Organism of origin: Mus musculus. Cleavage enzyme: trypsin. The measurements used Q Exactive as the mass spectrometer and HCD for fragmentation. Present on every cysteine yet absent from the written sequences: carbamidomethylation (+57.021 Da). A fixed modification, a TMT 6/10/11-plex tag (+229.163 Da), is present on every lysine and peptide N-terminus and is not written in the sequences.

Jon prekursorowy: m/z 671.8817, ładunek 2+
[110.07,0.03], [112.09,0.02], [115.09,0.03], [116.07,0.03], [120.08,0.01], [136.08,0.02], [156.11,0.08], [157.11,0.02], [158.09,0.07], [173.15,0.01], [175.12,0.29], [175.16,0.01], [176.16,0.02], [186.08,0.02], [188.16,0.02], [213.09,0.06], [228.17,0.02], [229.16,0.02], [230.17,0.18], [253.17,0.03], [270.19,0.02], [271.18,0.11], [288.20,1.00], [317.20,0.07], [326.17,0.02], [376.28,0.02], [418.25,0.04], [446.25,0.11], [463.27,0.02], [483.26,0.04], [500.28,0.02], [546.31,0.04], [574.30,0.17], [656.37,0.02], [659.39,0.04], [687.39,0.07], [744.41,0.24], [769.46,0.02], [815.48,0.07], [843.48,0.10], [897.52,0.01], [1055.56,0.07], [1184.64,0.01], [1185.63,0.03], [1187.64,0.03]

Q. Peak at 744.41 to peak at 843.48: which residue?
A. The step is 99.07; valine (V) has residue mass 99.07 and matches it.

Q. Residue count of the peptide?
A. Residue count: 10.

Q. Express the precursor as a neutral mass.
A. Using (m/z − 1.00728) × 2, the mass is 1341.749 Da.

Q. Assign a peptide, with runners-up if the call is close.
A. SEQLGVPDLR (confidence 0.99)

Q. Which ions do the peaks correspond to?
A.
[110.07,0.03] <n/a>, [112.09,0.02] <immonium R-NH3>, [115.09,0.03] <n/a>, [116.07,0.03] <n/a>, [120.08,0.01] <n/a>, [136.08,0.02] <n/a>, [156.11,0.08] <n/a>, [157.11,0.02] <y1-H2O>, [158.09,0.07] <y1-NH3>, [173.15,0.01] <n/a>, [175.12,0.29] <y1>, [175.16,0.01] <n/a>, [176.16,0.02] <n/a>, [186.08,0.02] <n/a>, [188.16,0.02] <n/a>, [213.09,0.06] <int(PD)>, [228.17,0.02] <n/a>, [229.16,0.02] <n/a>, [230.17,0.18] <cleaved tag>, [253.17,0.03] <n/a>, [270.19,0.02] <y2-H2O>, [271.18,0.11] <y2-NH3>, [288.20,1.00] <y2>, [317.20,0.07] <b1>, [326.17,0.02] <int(PDL)>, [376.28,0.02] <n/a>, [418.25,0.04] <a2>, [446.25,0.11] <b2>, [463.27,0.02] <n/a>, [483.26,0.04] <y4-NH3>, [500.28,0.02] <y4>, [546.31,0.04] <a3>, [574.30,0.17] <b3>, [656.37,0.02] <y6>, [659.39,0.04] <a4>, [687.39,0.07] <b4>, [744.41,0.24] <b5>, [769.46,0.02] <y7>, [815.48,0.07] <a6>, [843.48,0.10] <b6>, [897.52,0.01] <y8>, [1055.56,0.07] <b8>, [1184.64,0.01] <n/a>, [1185.63,0.03] <n/a>, [1187.64,0.03] <n/a>

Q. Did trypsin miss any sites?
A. No site was missed.

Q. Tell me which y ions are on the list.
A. y1, y2, y4, y6, y7 and y8.

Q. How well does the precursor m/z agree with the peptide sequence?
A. m/z calculated: 671.8800. Resulting error: +2.5 ppm.

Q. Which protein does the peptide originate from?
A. Methionine synthase (Mtr, A6H5Y3), residues 1143 to 1152.